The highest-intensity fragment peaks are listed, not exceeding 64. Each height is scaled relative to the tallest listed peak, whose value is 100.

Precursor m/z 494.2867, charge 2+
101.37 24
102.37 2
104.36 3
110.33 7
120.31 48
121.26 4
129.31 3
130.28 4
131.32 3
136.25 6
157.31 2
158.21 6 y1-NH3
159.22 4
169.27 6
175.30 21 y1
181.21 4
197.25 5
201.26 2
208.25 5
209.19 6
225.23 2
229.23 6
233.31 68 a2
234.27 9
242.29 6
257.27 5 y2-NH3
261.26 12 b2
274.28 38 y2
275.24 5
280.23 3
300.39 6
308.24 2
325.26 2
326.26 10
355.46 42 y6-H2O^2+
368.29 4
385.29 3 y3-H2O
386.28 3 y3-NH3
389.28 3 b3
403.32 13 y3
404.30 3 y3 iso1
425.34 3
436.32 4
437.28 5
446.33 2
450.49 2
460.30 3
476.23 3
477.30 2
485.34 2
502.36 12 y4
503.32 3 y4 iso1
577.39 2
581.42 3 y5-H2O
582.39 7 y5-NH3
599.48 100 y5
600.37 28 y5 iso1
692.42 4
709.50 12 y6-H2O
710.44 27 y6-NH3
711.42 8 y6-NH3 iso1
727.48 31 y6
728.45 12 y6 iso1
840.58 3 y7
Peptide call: FIQPVEVR (99%)
Modified residues: none; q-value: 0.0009; Order not shown by the fragments: none

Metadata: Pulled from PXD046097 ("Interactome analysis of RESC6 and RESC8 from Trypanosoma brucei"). The sample was taken from Trypanosoma brucei. Digestion of the proteins employed trypsin. Mass spectrometer Orbitrap Fusion Lumos, fragmentation HCD. Fragment masses are of low resolution, good to about 0.5 m/z.